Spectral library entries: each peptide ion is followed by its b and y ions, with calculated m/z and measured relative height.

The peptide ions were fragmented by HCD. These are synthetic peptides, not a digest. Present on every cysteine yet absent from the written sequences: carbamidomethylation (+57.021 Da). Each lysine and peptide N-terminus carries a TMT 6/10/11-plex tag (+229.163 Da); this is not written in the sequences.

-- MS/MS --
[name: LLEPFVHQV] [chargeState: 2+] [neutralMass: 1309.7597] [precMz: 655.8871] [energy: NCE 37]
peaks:
1065.629=5 "b7+"
928.570=82 "b6+"
829.502=90 "b5+"
726.393=5 "y6+"
682.434=14 "b4+"
597.348=12 "b8++"
585.381=100 "b3+"
533.318=18 "b7++"
482.272=3 "y4+"
456.338=24 "b2+"
383.204=36 "y3+"
343.254=22 "b1+"
246.145=10 "y2+"
118.086=2 "y1+"

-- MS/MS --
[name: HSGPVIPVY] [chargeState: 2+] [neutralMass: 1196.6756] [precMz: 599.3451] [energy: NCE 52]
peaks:
707.404=10 "b5+"
608.335=12 "b4+"
511.283=100 "b3+"
454.261=39 "b2+"
378.202=1 "y3+"
367.229=53 "b1+"
304.671=7 "b4++"
281.150=7 "y2+"
182.081=8 "y1+"

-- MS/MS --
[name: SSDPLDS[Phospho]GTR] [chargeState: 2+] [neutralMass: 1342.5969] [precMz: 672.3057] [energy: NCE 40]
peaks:
844.425=7 "b6+"
825.350=2 "y7+"
729.398=9 "b5+"
616.314=7 "b4+"
519.261=100 "b3+"
404.234=6 "b2+"
333.188=12 "y3+"
317.202=9 "b1+"
276.167=2 "y2+"
175.119=39 "y1+"

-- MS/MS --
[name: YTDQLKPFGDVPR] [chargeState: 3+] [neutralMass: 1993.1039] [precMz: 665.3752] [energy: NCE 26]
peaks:
910.503=4 "b12++"
861.977=14 "b11++"
850.451=1 "b5+"
812.443=100 "b10++"
801.446=4 "y12++"
787.410=12 "y7+"
750.922=2 "y11++"
737.367=2 "b4+"
726.419=1 "b8++"
693.409=39 "y10++"
629.379=2 "y9++"
609.308=26 "b3+"
604.358=29 "b6++"
572.837=3 "y8++"
494.281=1 "b2+"
393.234=3 "b1+"
371.240=51 "y3+"
272.172=5 "y2+"
175.119=4 "y1+"

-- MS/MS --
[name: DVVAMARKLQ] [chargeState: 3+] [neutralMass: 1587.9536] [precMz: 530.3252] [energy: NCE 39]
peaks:
1145.703=2 "y8+"
1046.634=5 "y7+"
972.550=4 "b7+"
844.557=3 "y5+"
816.449=10 "b6+"
745.412=27 "b5+"
622.889=73 "y9++"
617.418=29 "y3+"
614.371=100 "b4+"
573.355=28 "y8++"
543.334=68 "b3+"
523.821=12 "y7++"
488.302=24 "y6++"
486.779=16 "b7++"
444.266=62 "b2+"
422.782=6 "y5++"
387.263=3 "y4++"
345.197=63 "b1+"
260.160=11 "y2+"
147.076=25 "y1+"

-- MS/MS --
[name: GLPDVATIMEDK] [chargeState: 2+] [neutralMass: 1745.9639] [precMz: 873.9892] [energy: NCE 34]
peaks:
1460.787=2 "y11+"
1371.703=15 "b11+"
1347.703=41 "y10+"
1256.676=5 "b10+"
1250.650=3 "y9+"
1135.623=20 "y8+"
1127.633=4 "b9+"
1036.555=14 "y7+"
996.593=8 "b8+"
965.518=14 "y6+"
883.509=12 "b7+"
864.470=12 "y5+"
782.461=15 "b6+"
751.386=24 "y4+"
711.424=15 "b5+"
674.355=2 "y10++"
620.345=12 "y3+"
612.355=59 "b4+"
497.328=1 "b3+"
491.303=18 "y2+"
400.276=100 "b2+"
376.276=80 "y1+"
287.192=38 "b1+"